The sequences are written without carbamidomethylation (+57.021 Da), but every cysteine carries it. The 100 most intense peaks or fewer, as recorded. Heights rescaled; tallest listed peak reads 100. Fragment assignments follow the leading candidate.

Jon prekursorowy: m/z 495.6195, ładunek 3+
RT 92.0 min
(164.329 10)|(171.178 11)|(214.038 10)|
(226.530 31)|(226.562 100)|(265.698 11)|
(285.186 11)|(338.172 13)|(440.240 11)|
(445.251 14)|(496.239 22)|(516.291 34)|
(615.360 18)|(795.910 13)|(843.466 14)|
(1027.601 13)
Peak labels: 445.251 is y4; 516.291 is y5 +A; 615.360 is y6 +V; 843.466 is y8 +EV
Putative peptide: ASIASVLEVVAAAQR
Probability: 90%
Other contenders: none
Mods: none
Chemical formula: C64H113N19O21
Error: +0.6 ppm
Matched intensity: 24%
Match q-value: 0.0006
Protein: Eukaryotic translation initiation factor 3 subunit M (FOMPIDRAFT_1037362, S8E212)
Precursor neutral mass: 1483.837 Da
Order not shown by the fragments: A1-L7, E8-V9, A12-R15

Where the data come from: Biological source: Fomitopsis pinicola. Digested with trypsin. Instrument = Orbitrap Exploris 480.